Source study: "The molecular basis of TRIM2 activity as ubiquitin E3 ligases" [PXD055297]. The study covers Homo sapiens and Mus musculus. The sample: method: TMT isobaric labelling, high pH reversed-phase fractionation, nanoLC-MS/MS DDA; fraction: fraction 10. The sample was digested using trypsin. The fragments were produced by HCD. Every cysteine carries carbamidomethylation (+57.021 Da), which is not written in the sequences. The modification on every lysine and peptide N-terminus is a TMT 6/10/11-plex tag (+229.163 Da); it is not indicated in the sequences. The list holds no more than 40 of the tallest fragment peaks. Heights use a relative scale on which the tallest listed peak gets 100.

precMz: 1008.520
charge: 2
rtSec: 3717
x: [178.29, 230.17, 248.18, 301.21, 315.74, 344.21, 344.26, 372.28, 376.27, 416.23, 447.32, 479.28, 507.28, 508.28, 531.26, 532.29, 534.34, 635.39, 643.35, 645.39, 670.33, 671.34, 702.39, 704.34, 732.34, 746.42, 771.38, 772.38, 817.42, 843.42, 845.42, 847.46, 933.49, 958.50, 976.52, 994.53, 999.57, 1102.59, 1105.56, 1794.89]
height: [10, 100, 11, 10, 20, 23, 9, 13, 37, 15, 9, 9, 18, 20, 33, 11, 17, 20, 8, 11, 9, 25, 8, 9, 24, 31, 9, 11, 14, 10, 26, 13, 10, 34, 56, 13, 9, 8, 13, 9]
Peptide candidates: {"ADDNSLLFM[Oxidation]ETSAK": "99%"}
PTMs: oxidation on M9
Formula: C81[13C]8H144N18[15N]2O30S
Intensity explained: 62%
Cleavages seen: 11 of 13
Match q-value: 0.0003
Neutral mass: 2015.025 Da
Peptide ends: one end was not made by the enzyme
What each peak is:
whole tag: 230.17
b1: 301.21
y1: 376.27
b2: 416.23
y2: 447.32
b3: 531.26
y3: 534.34
y4: 635.39
a5: 704.34
b5: 732.34
y5-H2O: 746.42
a6: 817.42
b6: 845.42
y6-CH4SO: 847.46
b7: 958.50
precursor-CH4SO(2+): 976.52
b8: 1105.56